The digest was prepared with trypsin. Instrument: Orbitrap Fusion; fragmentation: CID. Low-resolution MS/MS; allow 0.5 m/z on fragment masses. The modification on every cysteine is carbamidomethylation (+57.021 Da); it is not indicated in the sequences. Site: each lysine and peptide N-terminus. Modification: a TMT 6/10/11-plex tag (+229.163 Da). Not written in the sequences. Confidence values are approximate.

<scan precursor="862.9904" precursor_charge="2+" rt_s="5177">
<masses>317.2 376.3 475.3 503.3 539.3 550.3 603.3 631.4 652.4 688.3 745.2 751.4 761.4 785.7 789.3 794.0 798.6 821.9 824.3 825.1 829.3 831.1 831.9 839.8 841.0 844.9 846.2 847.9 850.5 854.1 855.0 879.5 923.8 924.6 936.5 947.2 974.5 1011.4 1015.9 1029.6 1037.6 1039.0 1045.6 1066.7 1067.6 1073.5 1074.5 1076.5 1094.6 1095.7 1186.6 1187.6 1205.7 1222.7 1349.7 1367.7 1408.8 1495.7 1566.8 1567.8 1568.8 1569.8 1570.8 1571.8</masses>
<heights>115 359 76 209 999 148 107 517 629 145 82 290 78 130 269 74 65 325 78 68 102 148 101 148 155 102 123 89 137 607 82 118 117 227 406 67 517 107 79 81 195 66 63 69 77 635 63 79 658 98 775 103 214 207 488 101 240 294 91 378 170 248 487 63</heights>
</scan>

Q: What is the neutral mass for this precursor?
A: 1723.966 Da, where the mass equals 2 times (m/z − 1.00728).

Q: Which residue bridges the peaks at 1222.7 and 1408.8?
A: The distance between the peaks is 186.1, which fits the residue mass of tryptophan (W), 186.1.

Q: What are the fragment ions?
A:
b_1 317.2
y_1 376.3
a_2 475.3
b_2 503.3
y_2 539.3
a_3 603.3
b_3 631.4
y_3 652.4
b_4 688.3
y_4 751.4
a_5 761.4
b_5 789.3
b_6-NH3 829.3
p-H2O++ 854.1
y_5 879.5
y_6 936.5
b_7 974.5
y_7 1037.6
a_8 1045.6
b_8 1073.5
b_8 M+1 1074.5
y_8-H2O 1076.5
y_8 1094.6
y_8 M+1 1095.7
b_9 1186.6
b_9 M+1 1187.6
y_9-NH3 1205.7
y_9 1222.7
b_10 1349.7
y_10 1408.8

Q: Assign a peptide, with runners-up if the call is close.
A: SWQGTGQVIYK
Certainty: 99%

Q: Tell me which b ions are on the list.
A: b1, b2, b3, b4, b5, b7, b8, b9 and b10.